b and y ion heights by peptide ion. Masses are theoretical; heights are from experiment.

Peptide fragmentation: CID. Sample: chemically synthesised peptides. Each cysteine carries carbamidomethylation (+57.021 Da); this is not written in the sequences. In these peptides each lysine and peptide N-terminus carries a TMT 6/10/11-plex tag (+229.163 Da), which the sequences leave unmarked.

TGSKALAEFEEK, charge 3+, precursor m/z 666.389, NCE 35
331.218/70 [b1]
376.276/280 [y1]
388.239/30 [b2]
416.768/160 [b4++]
452.287/400 [b5++]
475.271/20 [b3]
505.318/330 [y2]
508.829/490 [b6++]
544.347/669 [b7++]
583.319/10 [y8++]
608.869/999 [b8++]
634.361/350 [y3]
682.403/270 [b9++]
746.924/290 [b10++]
761.948/40 [y9++]
781.429/410 [y4]
805.464/50 [y10++]
811.445/410 [b11++]
832.529/30 [b4]
833.974/320 [y11++]
903.566/110 [b5]
910.472/190 [y5]
981.509/270 [y6]
1016.650/30 [b6]
1087.688/30 [b7]
1094.593/60 [y7]
1165.630/50 [y8]
1216.730/40 [b8]

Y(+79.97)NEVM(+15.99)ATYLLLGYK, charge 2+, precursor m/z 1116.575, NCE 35
376.276/270 [y1]
473.200/110 [b1]
539.339/170 [y2]
587.243/90 [b2]
596.361/819 [y3]
709.445/589 [y4]
716.285/300 [b3]
758.936/20 [y11++]
815.354/410 [b4]
822.529/500 [y5]
823.457/160 [y12++]
880.479/30 [y13++]
935.613/350 [y6]
962.389/220 [b5]
1033.426/210 [b6]
1098.676/999 [y7]
1134.474/20 [b7]
1199.724/260 [y8]
1270.761/270 [y9]
1297.537/70 [b8]
1410.621/250 [b9]
1417.796/160 [y10]
1516.865/100 [y11]
1523.705/280 [b10]
1636.790/270 [b11]
1645.907/20 [y12]
1693.811/70 [b12]
1759.950/60 [y13]
1856.874/130 [b13]

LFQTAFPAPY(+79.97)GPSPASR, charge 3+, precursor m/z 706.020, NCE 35
343.254/20 [b1]
430.241/30 [y4]
457.692/20 [y8++]
490.323/40 [b2]
506.218/999 [y9++]
541.737/10 [y10++]
590.263/579 [y11++]
614.326/40 [y6]
618.381/30 [b3]
663.798/170 [y12++]
671.347/60 [y7]
699.316/20 [y13++]
719.429/20 [b4]
749.840/10 [y14++]
790.466/250 [b5]
813.869/20 [y15++]
887.403/20 [y16++]
914.377/20 [y8]
937.534/500 [b6]
1011.430/310 [y9]
1034.587/10 [b7]
1082.467/30 [y10]
1105.624/380 [b8]
1179.519/100 [y11]

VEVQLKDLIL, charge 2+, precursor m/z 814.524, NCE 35
329.239/40 [b1]
458.281/100 [b2]
557.350/50 [b3]
578.379/120 [b6++]
635.892/859 [b7++]
685.408/70 [b4]
692.434/579 [b8++]
748.976/999 [b9++]
798.492/40 [b5]
830.555/40 [y5]
943.639/50 [y6]
1071.698/40 [y7]
1170.766/60 [y8]
1299.808/70 [y9]

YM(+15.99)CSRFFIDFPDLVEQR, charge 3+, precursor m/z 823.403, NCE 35
303.178/87 [y2]
644.373/348 [y5]
675.830/43 [b8++]
733.344/999 [b9++]
787.332/87 [b4]
806.878/87 [b10++]
856.452/87 [y7]
912.918/391 [b12++]
969.460/43 [b13++]
1003.521/478 [y8]
1018.994/87 [b14++]
1083.516/261 [b15++]
1147.545/43 [b16++]

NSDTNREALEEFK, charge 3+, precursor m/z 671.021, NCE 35
344.213/30 [b1]
376.276/110 [y1]
431.245/40 [b2]
459.236/70 [b6++]
523.344/260 [y2]
546.272/549 [b3]
559.275/50 [b8++]
615.817/120 [b9++]
625.851/30 [y8++]
647.320/50 [b4]
652.387/240 [y3]
680.339/120 [b10++]
682.872/30 [y9++]
733.396/999 [y10++]
744.860/200 [b11++]
761.363/30 [b5]
781.429/130 [y4]
790.910/20 [y11++]
818.394/50 [b12++]
834.426/60 [y12++]
894.513/70 [y5]
917.464/10 [b6]
965.551/50 [y6]
1094.593/50 [y7]

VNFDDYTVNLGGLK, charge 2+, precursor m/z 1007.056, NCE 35
329.239/80 [b1]
376.276/240 [y1]
443.282/100 [b2]
465.303/10 [y7++]
489.360/50 [y2]
546.381/120 [y3]
590.350/70 [b3]
603.403/340 [y4]
705.377/609 [b4]
716.487/180 [y5]
785.919/10 [y12++]
820.404/999 [b5]
830.530/480 [y6]
842.941/10 [y13++]
929.598/260 [y7]
983.467/200 [b6]
1030.646/210 [y8]
1084.515/170 [b7]
1183.583/170 [b8]
1193.709/809 [y9]
1297.626/180 [b9]
1308.736/470 [y10]
1410.710/160 [b10]
1423.763/130 [y11]
1467.732/60 [b11]
1524.753/50 [b12]
1570.831/70 [y12]
1637.837/100 [b13]
1684.874/130 [y13]

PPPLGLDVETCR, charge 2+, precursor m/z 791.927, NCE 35
327.223/20 [b1]
335.150/10 [y2]
424.276/10 [b2]
436.197/190 [y3]
565.240/40 [y4]
580.292/20 [y10++]
628.819/60 [y11++]
634.413/110 [b4]
664.308/999 [y5]
691.434/110 [b5]
779.335/40 [y6]
804.518/70 [b6]
892.419/30 [y7]
919.545/949 [b7]
949.441/120 [y8]
1018.613/100 [b8]
1062.525/40 [y9]
1147.656/260 [b9]
1159.578/180 [y10]
1248.704/30 [b10]
1256.630/539 [y11]
1408.734/50 [b11]

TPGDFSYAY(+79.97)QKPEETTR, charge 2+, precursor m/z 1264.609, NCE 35
377.214/10 [y3]
485.292/40 [b3]
506.257/60 [y4]
600.319/609 [b4]
732.352/290 [y6]
747.387/60 [b5]
834.419/60 [b6]
847.903/20 [y11++]
891.419/20 [y12++]
898.937/20 [b11++]
947.463/10 [b12++]
964.953/240 [y13++]
997.483/80 [b7]
1011.984/20 [b13++]
1022.467/20 [y14++]
1050.978/659 [y15++]
1068.520/140 [b8]
1076.506/40 [b14++]
1089.610/170 [y7]
1099.504/999 [y16++]
1177.553/80 [b16++]
1217.669/440 [y8]
1311.550/40 [b9]
1439.608/60 [b10]
1460.698/70 [y9]
1531.735/80 [y10]
1694.799/50 [y11]
1781.831/60 [y12]
1796.866/130 [b11]
1893.919/20 [b12]
1928.899/490 [y13]

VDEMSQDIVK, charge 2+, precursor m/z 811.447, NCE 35
329.239/100 [b1]
376.276/500 [y1]
444.266/519 [b2]
475.344/180 [y2]
573.308/280 [b3]
588.428/839 [y3]
589.818/100 [y8++]
647.332/10 [y9++]
703.455/180 [y4]
704.349/250 [b4]
791.381/90 [b5]
831.514/70 [y5]
918.546/240 [y6]
919.439/130 [b6]
1034.466/999 [b7]
1049.586/280 [y7]
1147.550/250 [b8]
1178.629/450 [y8]
1246.619/390 [b9]
1293.656/290 [y9]

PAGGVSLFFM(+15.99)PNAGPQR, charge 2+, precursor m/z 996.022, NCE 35
398.260/280 [b2]
400.230/70 [y3]
455.282/200 [b3]
457.252/180 [y4]
512.303/380 [b4]
528.289/90 [y5]
590.782/20 [y10++]
611.371/619 [b5]
642.332/30 [y6]
690.840/10 [y12++]
698.403/450 [b6]
739.385/999 [y7]
740.374/230 [y13++]
768.885/10 [y14++]
811.488/519 [b7]
832.914/10 [y16++]
886.420/220 [y8]
958.556/559 [b8]
1033.488/260 [y9]
1105.624/669 [b9]
1180.557/370 [y10]
1252.660/529 [b10]
1293.641/190 [y11]
1380.673/509 [y12]
1463.755/90 [b12]
1479.741/90 [y13]
1534.793/110 [b13]
1536.763/120 [y14]
1591.814/70 [b14]
1593.784/200 [y15]
1664.821/60 [y16]
1816.925/50 [b16]